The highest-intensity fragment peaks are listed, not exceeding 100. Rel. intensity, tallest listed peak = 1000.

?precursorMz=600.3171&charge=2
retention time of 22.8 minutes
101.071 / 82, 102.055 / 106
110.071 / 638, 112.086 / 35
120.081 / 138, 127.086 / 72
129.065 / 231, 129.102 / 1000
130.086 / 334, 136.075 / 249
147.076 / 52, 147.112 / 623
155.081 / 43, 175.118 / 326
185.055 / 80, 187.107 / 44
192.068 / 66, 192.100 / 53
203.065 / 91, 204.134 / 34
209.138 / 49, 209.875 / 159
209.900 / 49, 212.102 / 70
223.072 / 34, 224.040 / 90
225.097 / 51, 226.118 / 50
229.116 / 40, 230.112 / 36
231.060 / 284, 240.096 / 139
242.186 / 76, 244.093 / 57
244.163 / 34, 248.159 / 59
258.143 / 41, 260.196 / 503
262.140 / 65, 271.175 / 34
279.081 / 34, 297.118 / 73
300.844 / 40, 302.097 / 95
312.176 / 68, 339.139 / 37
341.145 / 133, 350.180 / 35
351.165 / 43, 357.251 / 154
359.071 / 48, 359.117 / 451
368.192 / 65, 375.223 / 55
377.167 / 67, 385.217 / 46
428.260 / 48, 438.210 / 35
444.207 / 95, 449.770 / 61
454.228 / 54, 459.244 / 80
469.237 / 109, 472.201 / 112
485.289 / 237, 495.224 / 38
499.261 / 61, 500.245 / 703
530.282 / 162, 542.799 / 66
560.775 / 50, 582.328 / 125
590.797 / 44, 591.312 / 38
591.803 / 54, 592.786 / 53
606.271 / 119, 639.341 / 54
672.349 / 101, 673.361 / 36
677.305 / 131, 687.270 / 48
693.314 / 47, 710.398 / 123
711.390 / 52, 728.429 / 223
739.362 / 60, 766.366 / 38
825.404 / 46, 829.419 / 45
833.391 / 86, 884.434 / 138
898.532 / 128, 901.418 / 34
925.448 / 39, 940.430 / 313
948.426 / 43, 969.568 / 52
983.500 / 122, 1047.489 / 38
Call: DDAGIKPQDIK, near certain
Modifications: none; Monoisotopic mass: 1198.6194 Da; Precursor mass error: +0.2 ppm; Intensity explained: 46%; Backbone bonds with an ion: 8 of 10; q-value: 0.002; Neutral mass: 1198.620 Da; Specificity: one end was not made by the enzyme
Explained peaks: {"147.112": "y1", "260.196": "y2", "375.223": "y3", "728.429": "y6", "898.532": "y8", "449.770": "y8^2+", "969.568": "y9", "485.289": "y9^2+", "542.799": "y10^2+", "231.060": "b2", "302.097": "b3", "359.117": "b4", "472.201": "b5", "825.404": "b8", "940.430": "b9", "129.102": "y1-18", "130.086": "y1-17", "242.186": "y2-18", "582.328": "y5-18", "203.065": "a2", "444.207": "a5", "591.312": "prec-18^2+", "591.803": "prec-17^2+", "244.093": "int. DAG", "341.145": "int. PQD", "454.228": "int. PQDI", "469.237": "int. KPQD", "101.071": "Imm-Q"}

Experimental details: The digestion used trypsin. Acquired on Q Exactive HF.